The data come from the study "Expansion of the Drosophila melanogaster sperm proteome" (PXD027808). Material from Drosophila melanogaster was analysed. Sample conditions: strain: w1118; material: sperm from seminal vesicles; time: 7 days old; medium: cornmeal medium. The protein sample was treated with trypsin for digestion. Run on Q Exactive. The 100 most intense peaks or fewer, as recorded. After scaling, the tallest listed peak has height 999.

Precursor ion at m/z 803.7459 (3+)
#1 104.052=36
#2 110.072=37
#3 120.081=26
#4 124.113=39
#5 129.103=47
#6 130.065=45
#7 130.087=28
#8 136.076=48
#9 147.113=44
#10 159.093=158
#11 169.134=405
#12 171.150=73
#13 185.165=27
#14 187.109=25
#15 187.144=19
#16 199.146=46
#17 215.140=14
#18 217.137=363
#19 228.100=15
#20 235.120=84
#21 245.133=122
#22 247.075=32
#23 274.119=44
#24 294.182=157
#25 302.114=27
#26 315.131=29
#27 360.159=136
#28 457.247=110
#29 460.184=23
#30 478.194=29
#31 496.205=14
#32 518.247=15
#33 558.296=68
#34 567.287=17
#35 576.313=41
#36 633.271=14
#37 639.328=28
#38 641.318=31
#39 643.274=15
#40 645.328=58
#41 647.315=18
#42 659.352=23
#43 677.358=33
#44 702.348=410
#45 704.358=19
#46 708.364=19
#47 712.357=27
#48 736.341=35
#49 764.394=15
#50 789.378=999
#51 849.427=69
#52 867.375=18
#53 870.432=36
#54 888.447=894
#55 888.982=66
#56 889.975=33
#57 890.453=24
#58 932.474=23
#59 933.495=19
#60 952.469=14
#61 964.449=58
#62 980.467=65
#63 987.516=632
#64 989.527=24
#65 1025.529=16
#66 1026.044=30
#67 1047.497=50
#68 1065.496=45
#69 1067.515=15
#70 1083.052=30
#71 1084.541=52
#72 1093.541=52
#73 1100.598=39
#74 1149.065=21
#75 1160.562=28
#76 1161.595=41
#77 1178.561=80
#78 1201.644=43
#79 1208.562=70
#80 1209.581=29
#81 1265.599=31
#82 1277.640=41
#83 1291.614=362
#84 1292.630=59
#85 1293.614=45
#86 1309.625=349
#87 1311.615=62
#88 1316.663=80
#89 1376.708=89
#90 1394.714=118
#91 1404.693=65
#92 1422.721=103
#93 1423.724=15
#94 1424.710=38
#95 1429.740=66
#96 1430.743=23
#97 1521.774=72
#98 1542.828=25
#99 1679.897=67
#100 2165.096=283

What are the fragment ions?
immonium M = 104.052, immonium H = 110.072, immonium F = 120.081, y1-H2O = 129.103, y1-NH3 = 130.087, immonium Y = 136.076, y1 = 147.113, immonium W = 159.093, int VV-CO = 171.150, int VS = 187.109, int TI-CO = 187.144, int VV = 199.146, int TI = 215.140, a2 = 217.137, int PH = 235.120, b2 = 245.133, int MD = 247.075, int WS = 274.119, y2 = 294.182, int DW = 302.114, b3 = 360.159, y3 = 457.247, y4 = 558.296, int PHLLD = 576.313, b5 = 633.271, y5 = 645.328, int PHLLDT = 677.358, y6 = 702.348, y7 = 789.378, b7 = 867.375, y8-H2O = 870.432, y8 = 888.447, y16(2+) = 888.982, a8 = 952.469, b8 = 980.467, y9 = 987.516, y18(2+) = 1025.529, y19(2+) = 1083.052, b9 = 1093.541, y10 = 1100.598, y11 = 1201.644, b10 = 1208.562, b11-H2O = 1291.614, b11 = 1309.625, y12 = 1316.663, a12 = 1394.714, b12-H2O = 1404.693, b12 = 1422.721, b12 M+1 = 1423.724, y13 = 1429.740, y13 M+1 = 1430.743, b13 = 1521.774, y14 = 1542.828, y15 = 1679.897, y19 = 2165.096

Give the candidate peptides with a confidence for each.
LMDWSPHLLDTIVVSGSTYFK
Probability: 0.99
Lower-ranked matches: n/a

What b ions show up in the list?
b2, b3, b5, b7, b8, b9, b10, b11, b12 and b13.

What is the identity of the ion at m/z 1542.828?
The ion y14 gives the peak at m/z 1542.828; it corresponds to the last 14 residues (LLDTIVVSGSTYFK), charge 1+.